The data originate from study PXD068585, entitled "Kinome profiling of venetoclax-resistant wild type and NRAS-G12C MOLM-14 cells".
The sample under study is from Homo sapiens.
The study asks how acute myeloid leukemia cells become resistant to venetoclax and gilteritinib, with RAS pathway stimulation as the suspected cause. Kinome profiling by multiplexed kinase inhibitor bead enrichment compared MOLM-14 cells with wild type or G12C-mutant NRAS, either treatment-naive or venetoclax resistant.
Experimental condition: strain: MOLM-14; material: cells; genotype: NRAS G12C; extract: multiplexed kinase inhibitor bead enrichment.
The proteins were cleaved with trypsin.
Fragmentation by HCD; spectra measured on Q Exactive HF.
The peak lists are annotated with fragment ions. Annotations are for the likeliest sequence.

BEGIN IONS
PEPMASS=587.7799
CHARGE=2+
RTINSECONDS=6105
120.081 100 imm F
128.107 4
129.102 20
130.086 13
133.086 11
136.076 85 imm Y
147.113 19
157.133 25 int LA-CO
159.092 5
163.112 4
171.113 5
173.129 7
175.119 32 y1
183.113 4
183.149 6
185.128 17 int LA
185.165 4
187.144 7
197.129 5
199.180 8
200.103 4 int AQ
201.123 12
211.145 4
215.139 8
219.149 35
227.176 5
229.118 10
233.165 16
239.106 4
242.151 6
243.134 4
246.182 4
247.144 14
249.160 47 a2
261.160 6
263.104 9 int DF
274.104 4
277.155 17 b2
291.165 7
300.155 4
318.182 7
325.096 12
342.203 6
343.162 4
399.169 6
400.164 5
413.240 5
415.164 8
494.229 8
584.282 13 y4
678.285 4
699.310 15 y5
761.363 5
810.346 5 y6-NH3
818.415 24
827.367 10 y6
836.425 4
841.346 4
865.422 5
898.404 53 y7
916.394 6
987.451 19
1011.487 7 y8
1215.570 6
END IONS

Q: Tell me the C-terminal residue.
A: Arginine (R).

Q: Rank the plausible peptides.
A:
- YLAQDFFDR - 99%

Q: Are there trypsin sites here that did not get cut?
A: No, none.

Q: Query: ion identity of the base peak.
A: m/z 120.081 is due to imm F, that is, the immonium ion of phenylalanine.

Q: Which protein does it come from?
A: G1/S-specific cyclin-E1 (CCNE1, P24864), residues 167 to 175 (other genes whose proteins hold it: 1).

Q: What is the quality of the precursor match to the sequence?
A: Error in ppm: -0.2 (calculated m/z 587.7800).